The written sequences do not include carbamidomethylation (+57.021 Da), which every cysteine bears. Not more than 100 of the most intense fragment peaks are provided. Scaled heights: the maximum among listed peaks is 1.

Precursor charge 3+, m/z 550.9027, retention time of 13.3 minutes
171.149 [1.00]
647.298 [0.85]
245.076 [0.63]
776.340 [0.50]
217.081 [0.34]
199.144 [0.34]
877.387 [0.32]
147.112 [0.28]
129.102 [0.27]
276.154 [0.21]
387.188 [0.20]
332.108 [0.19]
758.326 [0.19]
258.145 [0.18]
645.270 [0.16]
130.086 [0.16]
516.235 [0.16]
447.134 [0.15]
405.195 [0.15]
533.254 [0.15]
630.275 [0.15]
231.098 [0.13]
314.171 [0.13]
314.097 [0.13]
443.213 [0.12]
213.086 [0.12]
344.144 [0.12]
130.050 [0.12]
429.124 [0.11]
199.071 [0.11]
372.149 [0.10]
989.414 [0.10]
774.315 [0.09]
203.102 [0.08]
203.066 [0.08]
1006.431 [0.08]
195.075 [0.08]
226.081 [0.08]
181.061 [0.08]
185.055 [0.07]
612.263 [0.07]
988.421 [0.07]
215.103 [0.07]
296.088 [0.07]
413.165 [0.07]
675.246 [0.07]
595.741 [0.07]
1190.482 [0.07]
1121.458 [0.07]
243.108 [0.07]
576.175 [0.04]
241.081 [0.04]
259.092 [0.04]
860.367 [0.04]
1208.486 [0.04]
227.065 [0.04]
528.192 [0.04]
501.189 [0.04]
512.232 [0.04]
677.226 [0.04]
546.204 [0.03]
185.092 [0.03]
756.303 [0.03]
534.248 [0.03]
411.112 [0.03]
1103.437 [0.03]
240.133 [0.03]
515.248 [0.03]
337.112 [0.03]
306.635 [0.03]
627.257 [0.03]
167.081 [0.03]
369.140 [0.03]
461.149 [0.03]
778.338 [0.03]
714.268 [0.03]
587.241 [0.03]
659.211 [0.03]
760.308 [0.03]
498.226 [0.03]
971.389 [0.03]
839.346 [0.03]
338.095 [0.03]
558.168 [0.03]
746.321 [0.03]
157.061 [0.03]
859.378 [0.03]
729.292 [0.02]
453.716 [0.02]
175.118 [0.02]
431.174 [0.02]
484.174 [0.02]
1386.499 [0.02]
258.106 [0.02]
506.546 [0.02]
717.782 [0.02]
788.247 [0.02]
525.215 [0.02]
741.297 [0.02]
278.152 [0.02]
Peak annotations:
  147.112 y1+
  276.154 y2+
  405.195 y3+
  203.102 y3++
  533.254 y4+
  647.298 y5+
  776.340 y6+
  877.387 y7+
  1006.431 y8+
  1121.458 y9+
  1208.486 y10+
  199.144 b2+
  314.171 b3+
  443.213 b4+
  645.270 b6+
  774.315 b7+
  129.102 y1-H2O+
  130.086 y1-NH3+
  258.145 y2-H2O+
  387.188 y3-H2O+
  515.248 y4-H2O+
  630.275 y5-NH3+
  758.326 y6-H2O+
  859.378 y7-H2O+
  860.367 y7-NH3+
  988.421 y8-H2O+
  1103.437 y9-H2O+
  1190.482 y10-H2O+
  595.741 y10-H2O++
  717.782 y12-H2O++
  512.232 b5-H2O+
  627.257 b6-H2O+
  756.303 b7-H2O+
  171.149 a2+
  746.321 a7+
  185.055 int SD-H2O
  199.071 int ES-H2O
  203.066 int SD
  213.086 int ET-H2O
  215.103 int VD
  217.081 int ES
  227.065 int DE-H2O
  231.098 int ET
  241.081 int EE-H2O
  243.108 int NQ
  245.076 int DE
  258.106 int QE
  259.092 int EE
  314.097 int DES-H2O
  332.108 int DES
  344.144 int VDE
  372.149 int ENQ
  431.174 int VDES
  447.134 int DESD
  461.149 int ESDE
  501.189 int ENQE
Leading candidate: VVDESDETENQEEK (very strong, 99%)
Mods: none; Chemical formula: C65H103N17O33; Monoisotopic mass: 1649.6904 Da; Matched intensity: 82%; Bond coverage: 12 of 13; Protein's organism: Homo sapiens; Residues whose order the peaks leave open: none

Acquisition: Sampled organism(s): Homo sapiens. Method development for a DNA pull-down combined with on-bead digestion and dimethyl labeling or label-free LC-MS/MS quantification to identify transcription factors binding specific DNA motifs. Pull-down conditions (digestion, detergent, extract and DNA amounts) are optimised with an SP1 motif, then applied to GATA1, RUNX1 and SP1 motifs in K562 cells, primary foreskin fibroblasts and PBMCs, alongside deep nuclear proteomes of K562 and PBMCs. Sample details: strain: K562; treatment: none (nuclear proteome); extract: nuclear extract, FASP digest; method: label-free, SAX fractionation; fraction: SAX pH 3. The protein sample was treated with trypsin for digestion. Fragmented by HCD.